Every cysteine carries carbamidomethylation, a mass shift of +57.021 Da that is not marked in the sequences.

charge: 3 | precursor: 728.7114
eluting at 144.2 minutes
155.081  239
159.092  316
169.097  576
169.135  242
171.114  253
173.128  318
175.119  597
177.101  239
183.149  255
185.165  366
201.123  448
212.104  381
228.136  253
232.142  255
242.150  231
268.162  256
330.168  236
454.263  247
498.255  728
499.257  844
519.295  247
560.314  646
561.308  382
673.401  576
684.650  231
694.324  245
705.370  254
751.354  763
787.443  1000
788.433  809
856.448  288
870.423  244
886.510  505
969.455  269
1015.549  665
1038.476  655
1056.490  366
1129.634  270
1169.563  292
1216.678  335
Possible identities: {"HWIEQGFASLEVNLSQLGR": "99%"}
PTMs: none | Formula: C98H150N28O29 | Precursor mass error: +0.0 ppm | Bond coverage: 11 of 18 | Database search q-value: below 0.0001 | Species: Cupriavidus metallidurans | Stretches of unproven order: H1-Q5, F7-A8, S15-L17
Fragment matches:
787.443 y7
751.354 b6
1015.549 y9
1038.476 b9-H2O
560.314 y5
175.119 y1
673.401 y6
886.510 y8
201.123 SL internal
1056.490 b9
173.128 SL-CO internal
159.092 imm. W
1169.563 b10
969.455 b8
232.142 y2
171.114 LG internal
228.136 NL internal
694.324 b5
330.168 SLE internal
242.150 QL internal

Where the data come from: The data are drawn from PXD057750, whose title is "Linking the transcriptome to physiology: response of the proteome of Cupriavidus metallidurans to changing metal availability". Source organism: Cupriavidus metallidurans CH34. Recorded for this sample: medium: Tris-buffered mineral salt medium with sodium gluconate. Digestion: trypsin. Run on Orbitrap Exploris 480, fragmented with HCD.